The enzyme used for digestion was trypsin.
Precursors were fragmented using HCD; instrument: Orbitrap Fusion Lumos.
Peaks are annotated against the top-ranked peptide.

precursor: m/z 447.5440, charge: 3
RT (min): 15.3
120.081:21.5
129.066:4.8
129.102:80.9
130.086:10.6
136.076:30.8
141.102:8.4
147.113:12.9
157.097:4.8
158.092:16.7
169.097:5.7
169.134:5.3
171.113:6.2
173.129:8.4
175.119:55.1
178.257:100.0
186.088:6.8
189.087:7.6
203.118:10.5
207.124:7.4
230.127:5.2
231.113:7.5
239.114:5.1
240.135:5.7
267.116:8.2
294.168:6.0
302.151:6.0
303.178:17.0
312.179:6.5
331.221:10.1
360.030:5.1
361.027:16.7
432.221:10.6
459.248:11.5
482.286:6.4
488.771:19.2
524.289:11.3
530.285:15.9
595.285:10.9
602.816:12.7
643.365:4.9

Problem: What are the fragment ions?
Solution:
imm(F): 120.081
imm(Y): 136.076
y1-NH3: 158.092
y1: 175.119
b2: 294.168
y2: 303.178
y3: 432.221
y4: 595.285

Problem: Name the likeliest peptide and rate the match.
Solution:
  HRFM[Oxidation]SAYEQR (firm, 99%)

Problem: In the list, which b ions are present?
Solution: b2.

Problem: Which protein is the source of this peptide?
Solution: Splicing factor 3A subunit 2 (SF3A2, Q15428), residues 149 to 158.

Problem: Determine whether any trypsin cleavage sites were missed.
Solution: missed=1; after R2.

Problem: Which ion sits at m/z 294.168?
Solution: m/z 294.168 represents b2, namely the first 2 residues (HR), charge 1+.